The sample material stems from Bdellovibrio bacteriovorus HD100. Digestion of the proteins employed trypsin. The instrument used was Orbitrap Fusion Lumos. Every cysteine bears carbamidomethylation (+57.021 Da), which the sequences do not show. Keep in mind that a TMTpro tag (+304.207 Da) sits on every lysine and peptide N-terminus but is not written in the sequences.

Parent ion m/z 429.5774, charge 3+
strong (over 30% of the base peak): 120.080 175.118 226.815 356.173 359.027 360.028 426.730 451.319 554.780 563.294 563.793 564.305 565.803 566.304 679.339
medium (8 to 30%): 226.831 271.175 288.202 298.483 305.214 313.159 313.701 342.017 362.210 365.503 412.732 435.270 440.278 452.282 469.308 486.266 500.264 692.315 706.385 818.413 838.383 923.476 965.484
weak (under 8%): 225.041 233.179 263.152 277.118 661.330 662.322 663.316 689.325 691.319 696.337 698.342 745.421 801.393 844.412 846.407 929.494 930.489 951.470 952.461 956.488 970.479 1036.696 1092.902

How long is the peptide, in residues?
Residue count: 7.

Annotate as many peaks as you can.
175.118 y1 +R | 288.202 y2 +L | 435.270 y3 +F | 679.339 y5 +DE | 452.282 b1 +F | 362.210 b3++ +RD | 426.730 b4++ +E | 500.264 b5++ +F | 271.175 y2-NH3 | 661.330 y5-H2O | 818.413 y6-NH3 | 706.385 b3-NH3 | 120.080 immonium F | 305.214 whole tag

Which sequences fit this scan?
FRDEFLR (99%)

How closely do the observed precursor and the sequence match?
The error is 0.0 ppm, given a calculated m/z of 429.5774.